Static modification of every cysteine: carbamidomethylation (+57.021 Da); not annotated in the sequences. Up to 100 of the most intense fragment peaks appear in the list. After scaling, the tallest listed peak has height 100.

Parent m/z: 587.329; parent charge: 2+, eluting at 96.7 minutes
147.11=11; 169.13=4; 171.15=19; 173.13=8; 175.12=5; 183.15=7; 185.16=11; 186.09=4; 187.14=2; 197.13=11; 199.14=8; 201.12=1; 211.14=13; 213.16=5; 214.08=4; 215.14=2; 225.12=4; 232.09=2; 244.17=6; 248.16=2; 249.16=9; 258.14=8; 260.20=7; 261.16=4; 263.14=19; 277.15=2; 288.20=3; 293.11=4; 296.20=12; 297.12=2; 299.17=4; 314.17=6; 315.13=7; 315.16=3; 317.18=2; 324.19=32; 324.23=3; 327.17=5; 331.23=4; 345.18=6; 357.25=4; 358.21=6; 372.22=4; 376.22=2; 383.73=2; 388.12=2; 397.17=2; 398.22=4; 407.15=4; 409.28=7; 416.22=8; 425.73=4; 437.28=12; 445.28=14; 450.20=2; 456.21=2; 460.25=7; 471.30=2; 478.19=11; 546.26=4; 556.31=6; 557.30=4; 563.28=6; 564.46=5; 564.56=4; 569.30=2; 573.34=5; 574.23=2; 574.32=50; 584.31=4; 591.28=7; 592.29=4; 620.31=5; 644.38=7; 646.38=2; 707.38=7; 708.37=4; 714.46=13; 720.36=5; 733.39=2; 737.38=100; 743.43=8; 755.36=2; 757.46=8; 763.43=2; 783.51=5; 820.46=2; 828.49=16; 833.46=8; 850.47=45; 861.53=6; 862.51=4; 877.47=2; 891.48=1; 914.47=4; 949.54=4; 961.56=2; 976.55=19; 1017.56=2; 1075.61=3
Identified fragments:
147.11 → y1 +K
260.20 → y2 +L
331.23 → y3 +A
445.28 → y4 +N
574.32 → y5 +E
737.38 → y6 +Y
850.47 → y7 +L
425.73 → y7++
949.54 → y8 +V
225.12 → b2 +(pyro)-QL
324.19 → b3 +V
437.28 → b4 +L
914.47 → b8
556.31 → y5-H2O
720.36 → y6-NH3
197.13 → a2
296.20 → a3
409.28 → a4
185.16 → int(LV-CO)
186.09 → int(NA)
213.16 → int(LV)
249.16 → int(LY-CO)
277.15 → int(LY)
293.11 → int(YE)
297.12 → int(ENA-H2O)
299.17 → int(NAL)
315.13 → int(ENA)
376.22 → int(VLY)
407.15 → int(YEN)
478.19 → int(YENA)
Call: (pyro)-QLVLYENALK
Estimated confidence: 99%
Competing matches: n/a
Intensity explained: 53%
Source protein: FH1/FH2 domain-containing protein 1 (FHOD1, Q9Y613)
Species: Homo sapiens
Measured neutral mass: 1172.643 Da

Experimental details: Origin (species): Homo sapiens. The study asks how much of the proteome change seen in cell-cycle-arrested human NB4 myeloid leukemia cells reflects arrest-specific stress rather than normal cell cycle regulation. Cells were arrested in G0/G1 by serum starvation, in S phase by hydroxyurea or in G2 by the CDK1 inhibitor RO-3306, in triplicate. Label-free proteomes were compared with each other and with an earlier elutriation dataset. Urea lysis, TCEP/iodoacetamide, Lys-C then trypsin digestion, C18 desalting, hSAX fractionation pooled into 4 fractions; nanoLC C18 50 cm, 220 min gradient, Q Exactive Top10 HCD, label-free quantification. Sample details: strain: NB4; material: cells; medium: RPMI-1640; method: label-free nanoLC-MS/MS, Q Exactive, Top10 HCD. Fragmentation mode: HCD.